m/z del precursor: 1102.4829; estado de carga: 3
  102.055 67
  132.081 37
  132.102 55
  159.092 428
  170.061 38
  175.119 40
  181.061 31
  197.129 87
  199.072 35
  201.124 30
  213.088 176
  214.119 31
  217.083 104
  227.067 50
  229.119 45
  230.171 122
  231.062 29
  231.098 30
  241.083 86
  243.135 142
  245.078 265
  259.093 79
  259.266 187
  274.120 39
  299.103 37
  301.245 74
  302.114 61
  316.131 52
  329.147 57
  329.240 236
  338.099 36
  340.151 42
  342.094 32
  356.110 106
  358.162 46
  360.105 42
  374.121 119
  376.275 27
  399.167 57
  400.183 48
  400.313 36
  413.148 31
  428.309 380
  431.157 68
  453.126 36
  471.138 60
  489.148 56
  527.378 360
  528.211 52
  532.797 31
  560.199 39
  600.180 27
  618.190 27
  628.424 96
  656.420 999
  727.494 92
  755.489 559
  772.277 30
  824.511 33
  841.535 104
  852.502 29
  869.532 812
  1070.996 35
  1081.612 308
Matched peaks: imm(E) 102.06 | y1 132.10 | imm(W) 159.09 | VE-CO internal 201.12 | PD internal 213.09 | VN internal 214.12 | ED-CO internal 217.08 | ED-H2O internal 227.07 | VE internal 229.12 | cleaved tag 230.17 | DD internal 231.06 | EE-CO internal 231.10 | EE-H2O internal 241.08 | y2-H2O 243.14 | ED internal 245.08 | EE internal 259.09 | DW-CO internal 274.12 | a1 301.25 | DW internal 302.11 | WE internal 316.13 | b1 329.24 | DEL-H2O internal 340.15 | EDD-H2O internal 342.09 | EED-H2O internal 356.11 | DEL internal 358.16 | EDD internal 360.11 | EED internal 374.12 | PDW internal 399.17 | a2 400.31 | DWE-H2O internal 413.15 | b2 428.31 | DWE internal 431.16 | EEDD internal 489.15 | b3 527.38 | PDWE internal 528.21 | DWEE internal 560.20 | a4 628.42 | b4 656.42 | a5 727.49 | b5 755.49 | PDWEED internal 772.28 | a6 841.54 | b6-NH3 852.50 | b6 869.53 | b8 1081.61
Potential peptides:
1) [+229.1629]-VVVEVNPDWEEDDEEDWEDELDEEL | strong
Modified residues: a TMT 6/10/11-plex tag on the N-terminus
Matched intensity: 88%
Bonds covered: 8 of 24
Protein: Spore coat protein E (cotE, P14016)
Residues: 143-167
Observed mass: 3304.427 Da
Termini: one end was not made by the enzyme

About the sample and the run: The sample derives from Bacillus subtilis PY79. Sample conditions: strain: PY79; material: mature spores; extract: high pH reversed-phase peptide fraction; fraction: 1. Digestion was done with trypsin. Recorded on Orbitrap Fusion.